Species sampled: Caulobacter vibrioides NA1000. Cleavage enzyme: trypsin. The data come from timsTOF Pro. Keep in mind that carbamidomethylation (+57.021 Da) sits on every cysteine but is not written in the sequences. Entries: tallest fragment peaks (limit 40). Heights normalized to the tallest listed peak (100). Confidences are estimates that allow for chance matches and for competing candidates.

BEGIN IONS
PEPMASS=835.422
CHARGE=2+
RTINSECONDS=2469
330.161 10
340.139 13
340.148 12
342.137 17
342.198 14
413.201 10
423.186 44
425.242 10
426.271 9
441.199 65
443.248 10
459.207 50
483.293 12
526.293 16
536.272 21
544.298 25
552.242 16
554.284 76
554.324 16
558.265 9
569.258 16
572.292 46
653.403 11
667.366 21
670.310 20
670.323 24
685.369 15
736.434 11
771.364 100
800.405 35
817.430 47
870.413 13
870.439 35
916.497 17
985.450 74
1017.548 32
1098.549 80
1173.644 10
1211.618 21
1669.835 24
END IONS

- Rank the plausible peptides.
  EIDTLLDVTTQVEGH - almost certain, 99%

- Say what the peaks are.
  330.161 a3
340.148 b3-H2O
342.137 y3
342.198 int LLD
441.199 b4-H2O
443.248 int IDTL
459.207 b4
544.298 a5
552.242 y5-NH3
554.284 b5-H2O
569.258 y5
572.292 b5
667.366 b6-H2O
670.310 y6
685.369 b6
771.364 y7
800.405 b7
870.439 y8
985.450 y9
1098.549 y10
1211.618 y11

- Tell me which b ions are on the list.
  b4, b5, b6 and b7.

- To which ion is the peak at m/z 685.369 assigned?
  The ion b6 accounts for m/z 685.369: the first 6 residues (EIDTLL), charge 1+.

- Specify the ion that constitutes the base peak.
  m/z 771.364, ion y7, the last 7 residues (TTQVEGH), charge 1+.